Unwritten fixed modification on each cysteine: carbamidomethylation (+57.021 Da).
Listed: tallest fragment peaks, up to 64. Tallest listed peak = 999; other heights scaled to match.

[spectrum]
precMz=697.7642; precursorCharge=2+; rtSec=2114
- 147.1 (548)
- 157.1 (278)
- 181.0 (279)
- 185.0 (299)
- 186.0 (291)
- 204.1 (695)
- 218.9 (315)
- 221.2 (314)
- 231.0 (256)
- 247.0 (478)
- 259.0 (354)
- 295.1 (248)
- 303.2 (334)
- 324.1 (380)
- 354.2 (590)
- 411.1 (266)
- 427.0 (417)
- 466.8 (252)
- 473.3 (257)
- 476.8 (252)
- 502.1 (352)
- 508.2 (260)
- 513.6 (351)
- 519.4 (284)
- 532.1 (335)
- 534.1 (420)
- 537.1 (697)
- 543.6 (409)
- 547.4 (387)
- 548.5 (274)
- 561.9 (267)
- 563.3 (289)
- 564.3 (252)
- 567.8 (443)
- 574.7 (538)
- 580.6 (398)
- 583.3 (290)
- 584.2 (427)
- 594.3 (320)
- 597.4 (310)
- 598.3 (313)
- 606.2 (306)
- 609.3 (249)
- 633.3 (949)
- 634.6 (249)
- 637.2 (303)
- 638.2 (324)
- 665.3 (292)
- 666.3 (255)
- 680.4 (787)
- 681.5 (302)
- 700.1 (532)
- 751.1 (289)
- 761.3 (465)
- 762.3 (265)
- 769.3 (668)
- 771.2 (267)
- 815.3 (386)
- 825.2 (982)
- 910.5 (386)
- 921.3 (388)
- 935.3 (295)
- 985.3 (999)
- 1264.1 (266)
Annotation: 147.1 [y1 +K]; 204.1 [y2 +G]; 303.2 [y3 +V]; 537.1 [y5 +SM[Oxidation]]; 665.3 [y6 +Q]; 825.2 [y7 +C]; 985.3 [y8 +C]; 574.7 [y9++ +Y]; 247.0 [b2 +MD]; 218.9 [a2]
Interpretation: MDYCCQSM[Oxidation]VGK
Estimated confidence: 0.99
Chemical formula: C54H87N15O20S4
Monoisotopic mass: 1393.5135 Da
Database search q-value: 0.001
Protein's organism: Filifactor alocis
Observed mass: 1393.514 Da

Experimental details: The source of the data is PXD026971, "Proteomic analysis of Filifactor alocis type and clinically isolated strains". Sample organism: Filifactor alocis. Plate-grown cells (FAA, anaerobic, 3 days) suspended in PBS, digested with PreOmics iST kit; nano-LC C18 (EASY-Spray) 110 min gradient, Orbitrap Fusion DDA, HCD ion trap MS/MS; pooled reference sample for Progenesis label-free quantification. Protease for the digest: trypsin. Instrument: Orbitrap Fusion; fragmentation: HCD. Fragments were measured at unit resolution, so match them within 0.5 m/z.